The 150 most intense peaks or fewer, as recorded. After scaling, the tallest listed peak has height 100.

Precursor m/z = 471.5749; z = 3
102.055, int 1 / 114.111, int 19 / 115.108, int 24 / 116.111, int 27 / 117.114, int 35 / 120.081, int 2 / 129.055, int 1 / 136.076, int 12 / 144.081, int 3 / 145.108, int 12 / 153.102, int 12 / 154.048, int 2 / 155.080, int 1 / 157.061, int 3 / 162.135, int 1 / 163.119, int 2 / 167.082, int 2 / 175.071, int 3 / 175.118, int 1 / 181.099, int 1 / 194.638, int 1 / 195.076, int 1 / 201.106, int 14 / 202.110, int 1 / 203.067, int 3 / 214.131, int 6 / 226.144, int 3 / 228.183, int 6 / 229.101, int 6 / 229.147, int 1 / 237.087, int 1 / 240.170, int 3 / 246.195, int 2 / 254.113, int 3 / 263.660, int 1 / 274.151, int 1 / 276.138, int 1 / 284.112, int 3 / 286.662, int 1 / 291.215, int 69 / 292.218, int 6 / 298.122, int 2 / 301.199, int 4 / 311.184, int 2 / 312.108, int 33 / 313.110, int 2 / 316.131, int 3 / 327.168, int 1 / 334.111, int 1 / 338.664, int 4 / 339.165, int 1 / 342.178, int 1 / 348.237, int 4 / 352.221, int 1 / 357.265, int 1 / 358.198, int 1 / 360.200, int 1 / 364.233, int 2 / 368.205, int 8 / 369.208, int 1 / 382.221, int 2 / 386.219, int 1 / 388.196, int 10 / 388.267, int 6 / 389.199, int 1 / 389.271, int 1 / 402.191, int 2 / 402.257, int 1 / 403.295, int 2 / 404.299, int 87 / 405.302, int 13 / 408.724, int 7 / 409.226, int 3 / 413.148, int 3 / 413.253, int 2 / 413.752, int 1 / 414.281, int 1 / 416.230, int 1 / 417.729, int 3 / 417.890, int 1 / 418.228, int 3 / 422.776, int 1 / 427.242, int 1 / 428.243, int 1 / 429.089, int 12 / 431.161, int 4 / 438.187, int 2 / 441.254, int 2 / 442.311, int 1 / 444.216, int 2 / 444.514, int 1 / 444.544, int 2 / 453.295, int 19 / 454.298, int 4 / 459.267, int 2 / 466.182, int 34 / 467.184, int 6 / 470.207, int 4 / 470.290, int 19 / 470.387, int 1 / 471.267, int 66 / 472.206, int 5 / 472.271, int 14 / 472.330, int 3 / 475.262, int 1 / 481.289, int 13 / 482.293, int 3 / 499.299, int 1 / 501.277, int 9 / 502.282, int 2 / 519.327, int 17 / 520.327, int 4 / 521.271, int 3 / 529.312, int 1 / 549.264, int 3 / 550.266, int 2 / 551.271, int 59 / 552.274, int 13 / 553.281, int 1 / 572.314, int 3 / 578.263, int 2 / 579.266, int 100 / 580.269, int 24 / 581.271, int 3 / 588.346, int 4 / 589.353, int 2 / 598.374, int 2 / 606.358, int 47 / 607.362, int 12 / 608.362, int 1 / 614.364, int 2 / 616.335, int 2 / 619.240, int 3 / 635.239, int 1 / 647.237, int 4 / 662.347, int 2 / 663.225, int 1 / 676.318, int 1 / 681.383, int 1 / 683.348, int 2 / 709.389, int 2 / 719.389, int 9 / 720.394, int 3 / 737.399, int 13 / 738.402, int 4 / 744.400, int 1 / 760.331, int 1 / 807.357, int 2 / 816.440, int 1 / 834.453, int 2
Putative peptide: [iTRAQ4plex]-S[Phospho]PGLPMSDLK[iTRAQ4plex]
Posterior probability: 99%
Mods: an iTRAQ 4-plex tag on the N-terminus, phosphorylation on S1 and an iTRAQ 4-plex tag on K10
Formula: C53[13C]6H102N13[15N]2O20PS
Intensity explained: 69%
Bonds covered: 8 of 9
Taxon: Homo sapiens
Identified fragments: 291.215 = y1 | 404.299 = y2 | 519.327 = y3 | 606.358 = y4 | 737.399 = y5 | 834.453 = y6 | 417.729 = y6²⁺ | 312.108 = b1 | 466.182 = b3 | 579.266 = b4 | 676.318 = b5 | 807.357 = b6 | 588.346 = y4-H2O | 719.389 = y5-H2O | 360.200 = y5-H2O²⁺ | 816.440 = y6-H2O | 408.724 = y6-H2O²⁺ | 311.184 = b2-H3PO4 | 368.205 = b3-H3PO4 | 481.289 = b4-H3PO4 | 709.389 = b6-H3PO4 | 284.112 = a1 | 438.187 = a3 | 551.271 = a4 | 155.080 = internal PG | 175.071 = internal SD-CO | 201.106 = internal PM-CO | 203.067 = internal SD | 229.101 = internal PM | 298.122 = internal PMS-H2O | 316.131 = internal PMS | 431.161 = internal PMSD | 145.108 = cleaved tag | 114.111 = reporter | 115.108 = reporter | 116.111 = reporter | 117.114 = reporter | 202.110 = internal PM-CO 13C | 292.218 = y1 13C | 313.110 = b1 13C | 369.208 = b3-H3PO4 13C | 405.302 = y2 13C | 409.226 = y6-H2O²⁺ 13C | 418.228 = y6²⁺ 13C | 467.184 = b3 13C | 482.293 = b4-H3PO4 13C | 520.327 = y3 13C | 552.274 = a4 13C | 553.281 = a4 13C2 | 580.269 = b4 13C | 581.271 = b4 13C2 | 589.353 = y4-H2O 13C | 607.362 = y4 13C | 608.362 = y4 13C2 | 720.394 = y5-H2O 13C | 738.402 = y5 13C

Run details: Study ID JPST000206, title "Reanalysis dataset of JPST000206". The sample was taken from Homo sapiens. Experimental condition: strain: HCT116; material: cells; extract: IMAC phosphopeptide enrichment; itraq mix: metastatic clone (116, 117) and non-metastatic parent clone (114, 115). Protein digestion was performed with trypsin. The measurements were made on LTQ Orbitrap Velos.